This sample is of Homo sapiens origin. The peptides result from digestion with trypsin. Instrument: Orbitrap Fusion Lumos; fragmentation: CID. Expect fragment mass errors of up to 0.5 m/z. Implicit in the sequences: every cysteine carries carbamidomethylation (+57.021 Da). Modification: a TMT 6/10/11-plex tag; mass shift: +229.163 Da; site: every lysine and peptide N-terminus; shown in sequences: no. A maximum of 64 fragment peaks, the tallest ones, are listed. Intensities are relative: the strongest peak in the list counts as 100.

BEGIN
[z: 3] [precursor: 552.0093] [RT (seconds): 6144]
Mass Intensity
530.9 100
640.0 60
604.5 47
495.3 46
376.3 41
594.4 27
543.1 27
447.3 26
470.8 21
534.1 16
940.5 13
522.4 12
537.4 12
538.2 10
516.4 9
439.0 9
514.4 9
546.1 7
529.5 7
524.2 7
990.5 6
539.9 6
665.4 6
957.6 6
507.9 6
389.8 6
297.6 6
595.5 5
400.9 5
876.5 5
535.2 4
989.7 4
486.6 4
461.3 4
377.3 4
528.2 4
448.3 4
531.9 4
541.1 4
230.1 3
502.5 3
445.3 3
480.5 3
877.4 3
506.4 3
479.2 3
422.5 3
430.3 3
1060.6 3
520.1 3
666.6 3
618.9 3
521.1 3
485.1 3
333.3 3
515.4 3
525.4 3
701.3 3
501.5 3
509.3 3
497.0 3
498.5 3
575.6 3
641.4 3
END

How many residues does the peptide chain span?
Residues: 10.

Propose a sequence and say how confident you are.
1) IQEYIIAFAK 0.99

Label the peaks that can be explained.
  376.3 y1+
  447.3 y2+
  594.4 y3+
  665.4 y4+
  389.8 y5++
  876.5 b5+
  439.0 b5++
  989.7 b6+
  495.3 b6++
  1060.6 b7+
  530.9 b7++
  604.5 b8++
  640.0 b9++
  377.3 y1+ isotope
  448.3 y2+ isotope
  666.6 y4+ isotope
  877.4 b5+ isotope

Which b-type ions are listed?
b5, b6, b7, b8 and b9.

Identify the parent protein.
Flavin-containing monooxygenase 3 (FMO3, P31513), residues 87 to 96.

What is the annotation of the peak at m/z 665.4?
For m/z 665.4, the assignment is y4+: the last 4 residues (AFAK), charge 1+.